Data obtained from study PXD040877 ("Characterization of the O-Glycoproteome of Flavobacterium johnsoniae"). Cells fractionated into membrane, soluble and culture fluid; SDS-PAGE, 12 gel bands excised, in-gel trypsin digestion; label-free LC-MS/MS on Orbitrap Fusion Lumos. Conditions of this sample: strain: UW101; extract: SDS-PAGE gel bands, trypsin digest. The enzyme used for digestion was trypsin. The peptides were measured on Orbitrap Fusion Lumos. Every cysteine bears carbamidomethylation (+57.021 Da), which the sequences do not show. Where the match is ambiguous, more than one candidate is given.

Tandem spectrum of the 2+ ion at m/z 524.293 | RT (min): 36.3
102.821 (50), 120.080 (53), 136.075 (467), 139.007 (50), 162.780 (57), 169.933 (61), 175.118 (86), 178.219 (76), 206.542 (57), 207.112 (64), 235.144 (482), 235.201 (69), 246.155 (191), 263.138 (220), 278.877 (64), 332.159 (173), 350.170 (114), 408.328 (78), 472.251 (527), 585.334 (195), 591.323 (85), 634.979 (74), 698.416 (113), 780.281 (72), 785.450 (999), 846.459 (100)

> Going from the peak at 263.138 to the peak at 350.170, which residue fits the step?
Subtraction gives 87.032, which matches the residue mass of serine (S) (87.032).

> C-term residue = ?
Arginine, R.

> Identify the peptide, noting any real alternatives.
VYSLLPEAR (0.99)

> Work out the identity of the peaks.
136.075 immonium Y, 175.118 y1, 235.144 a2, 246.155 y2, 263.138 b2, 332.159 b3-H2O, 350.170 b3, 472.251 y4, 585.334 y5, 698.416 y6, 785.450 y7